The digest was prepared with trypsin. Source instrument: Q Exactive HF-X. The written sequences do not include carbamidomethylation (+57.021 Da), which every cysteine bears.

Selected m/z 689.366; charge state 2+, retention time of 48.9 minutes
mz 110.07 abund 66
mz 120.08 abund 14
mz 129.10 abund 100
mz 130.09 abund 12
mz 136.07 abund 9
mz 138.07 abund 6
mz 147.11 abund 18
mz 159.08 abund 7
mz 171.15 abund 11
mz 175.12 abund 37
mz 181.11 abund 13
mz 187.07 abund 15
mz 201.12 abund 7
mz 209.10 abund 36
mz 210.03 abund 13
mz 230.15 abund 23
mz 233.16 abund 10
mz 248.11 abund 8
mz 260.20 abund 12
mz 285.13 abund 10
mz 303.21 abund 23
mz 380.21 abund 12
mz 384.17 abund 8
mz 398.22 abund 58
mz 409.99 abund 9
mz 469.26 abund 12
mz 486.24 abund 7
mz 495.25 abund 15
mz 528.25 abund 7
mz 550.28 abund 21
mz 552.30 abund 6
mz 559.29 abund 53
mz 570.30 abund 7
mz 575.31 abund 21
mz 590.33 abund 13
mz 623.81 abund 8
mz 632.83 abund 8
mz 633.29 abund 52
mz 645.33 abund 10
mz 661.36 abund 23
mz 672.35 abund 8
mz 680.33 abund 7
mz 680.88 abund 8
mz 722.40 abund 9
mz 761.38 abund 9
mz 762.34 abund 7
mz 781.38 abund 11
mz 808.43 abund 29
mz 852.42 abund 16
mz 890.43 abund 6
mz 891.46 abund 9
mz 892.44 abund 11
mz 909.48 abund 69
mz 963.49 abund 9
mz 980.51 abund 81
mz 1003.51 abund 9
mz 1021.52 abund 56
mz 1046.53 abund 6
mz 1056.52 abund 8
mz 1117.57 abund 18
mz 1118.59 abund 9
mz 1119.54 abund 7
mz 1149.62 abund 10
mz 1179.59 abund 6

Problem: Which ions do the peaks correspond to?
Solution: [(129.10, "y1-H2O"), (980.51, "y9"), (909.48, "y8"), (110.07, "H immonium"), (398.22, "b3"), (559.29, "y10^2+"), (209.10, "internal-HA"), (808.43, "y7"), (661.36, "y6"), (303.21, "y2"), (550.28, "y10-H2O^2+"), (1117.57, "y10"), (147.11, "y1"), (187.07, "internal-AD"), (120.08, "F immonium"), (590.33, "y5"), (181.11, "internal-HA-CO"), (469.26, "b4"), (380.21, "b3-H2O"), (130.09, "y1-NH3"), (892.44, "y8-NH3"), (285.13, "internal-FH"), (233.16, "a2"), (963.49, "y9-NH3"), (623.81, "y11-H2O^2+"), (159.08, "internal-AD-CO"), (570.30, "b5"), (552.30, "b5-H2O")]

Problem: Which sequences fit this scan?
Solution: IFHATFATADRK
Confidence: 99%

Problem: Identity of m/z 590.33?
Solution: It is y5 at m/z 590.33: the last 5 residues (TADRK), charge 1+.

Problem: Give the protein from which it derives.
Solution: Enoyl-CoA hydratase, mitochondrial (DPMN_190724, A0A9D4B6D9, Dreissena polymorpha), residues 234 to 245.

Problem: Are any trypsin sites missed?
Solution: Total missed: 1 (after R11).

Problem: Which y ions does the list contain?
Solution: y1, y2, y5, y6, y7, y8, y9 and y10.